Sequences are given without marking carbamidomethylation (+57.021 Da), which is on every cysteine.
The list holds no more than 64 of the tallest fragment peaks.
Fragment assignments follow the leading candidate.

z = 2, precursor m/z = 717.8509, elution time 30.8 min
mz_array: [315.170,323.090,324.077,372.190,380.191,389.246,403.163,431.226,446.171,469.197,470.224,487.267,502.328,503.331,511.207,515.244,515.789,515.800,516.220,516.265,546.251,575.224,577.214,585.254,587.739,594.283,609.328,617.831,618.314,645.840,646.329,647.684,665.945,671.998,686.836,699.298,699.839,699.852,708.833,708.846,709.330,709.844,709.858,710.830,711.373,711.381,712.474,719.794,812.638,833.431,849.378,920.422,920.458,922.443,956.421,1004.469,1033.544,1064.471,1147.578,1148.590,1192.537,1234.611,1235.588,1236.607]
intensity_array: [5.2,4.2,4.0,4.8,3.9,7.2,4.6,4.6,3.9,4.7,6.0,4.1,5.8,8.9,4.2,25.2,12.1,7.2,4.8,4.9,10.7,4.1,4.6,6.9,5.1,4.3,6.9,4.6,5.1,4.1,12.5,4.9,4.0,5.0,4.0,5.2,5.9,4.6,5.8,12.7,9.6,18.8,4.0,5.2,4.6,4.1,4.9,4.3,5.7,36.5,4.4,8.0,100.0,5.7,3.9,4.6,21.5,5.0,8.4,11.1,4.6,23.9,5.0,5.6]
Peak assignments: y3 at 389.25, y4 at 502.33, y7 at 833.43, y8 at 920.46, y9 at 1033.54, y10 at 1147.58, y11 at 1234.61, b5 at 515.24, b6-17 at 585.25, b7-18 at 699.30, p-18^2 at 708.85, p-17^2 at 709.33, y10 M+1 at 1148.59
Possible peptides:
1. AESNLSDSEIIEK: very high, 99%
Mods: none
Calculated monoisotopic mass: 1433.6886 Da
Mass error: -0.9 ppm
Intensity explained: 49%
Cleavages seen: 7 of 12
Organism: Candidatus Lokiarchaeum
Observed mass: 1433.687 Da
Order not fixed by the main ion series: A1-E2, D7-E9, I11-K13

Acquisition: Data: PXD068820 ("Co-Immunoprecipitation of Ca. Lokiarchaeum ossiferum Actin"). Organism of origin: Candidatus Lokiarchaeum ossiferum. Recorded for this sample: material: formaldehyde-crosslinked cell lysate; treatment: IgG beads (control); extract: immunoprecipitation, on-bead digest. The digesting enzyme was trypsin. Spectra were acquired on timsTOF HT.